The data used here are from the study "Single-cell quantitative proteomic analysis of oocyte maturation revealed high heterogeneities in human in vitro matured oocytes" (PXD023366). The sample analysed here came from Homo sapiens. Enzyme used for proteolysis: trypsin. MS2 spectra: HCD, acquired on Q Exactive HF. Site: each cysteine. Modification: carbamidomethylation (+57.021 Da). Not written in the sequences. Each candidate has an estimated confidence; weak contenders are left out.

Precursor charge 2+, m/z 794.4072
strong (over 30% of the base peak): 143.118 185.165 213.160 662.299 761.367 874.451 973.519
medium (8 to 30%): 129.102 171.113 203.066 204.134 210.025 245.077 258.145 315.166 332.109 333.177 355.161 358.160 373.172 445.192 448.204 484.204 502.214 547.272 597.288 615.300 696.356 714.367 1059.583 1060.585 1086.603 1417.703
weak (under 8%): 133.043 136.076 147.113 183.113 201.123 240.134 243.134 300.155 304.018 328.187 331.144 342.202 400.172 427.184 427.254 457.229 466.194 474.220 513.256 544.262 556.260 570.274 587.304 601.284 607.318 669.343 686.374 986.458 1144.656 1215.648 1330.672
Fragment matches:
129.102,y1-H2O
143.118,a2
147.113,y1
171.113,b2
183.113,internal LS-H2O
185.165,internal LV-CO
201.123,internal LS
203.066,internal SD
204.134,y2
213.160,internal LV
240.134,b3-H2O
243.134,internal EL
245.077,internal DE
258.145,b3
315.166,y3-H2O
328.187,internal LVD
332.109,internal SDE
333.177,y3
342.202,internal ELV
355.161,b4-H2O
358.160,internal DEL
373.172,b4
427.254,internal VLVD
445.192,internal LSDE
448.204,y4
457.229,internal DELV
474.220,a5
484.204,b5-H2O
502.214,b5
547.272,y5
587.304,a6
597.288,b6-H2O
615.300,b6
662.299,y6
686.374,a7
696.356,b7-H2O
714.367,b7
761.367,y7
874.451,y8
973.519,y9
1086.603,y10
1215.648,y11
1330.672,y12
1417.703,y13
Putative peptide: GLSDELVLVDVDEGK (0.99)
Calculated monoisotopic mass: 1586.8039 Da
Error: -2.6 ppm
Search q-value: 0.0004
Protein: L-lactate dehydrogenase A-like 6A (LDHAL6A, Q6ZMR3)
Location: 43-57
Taxon: Homo sapiens
Observed mass: 1586.800 Da
Order taken from the database: G1-L2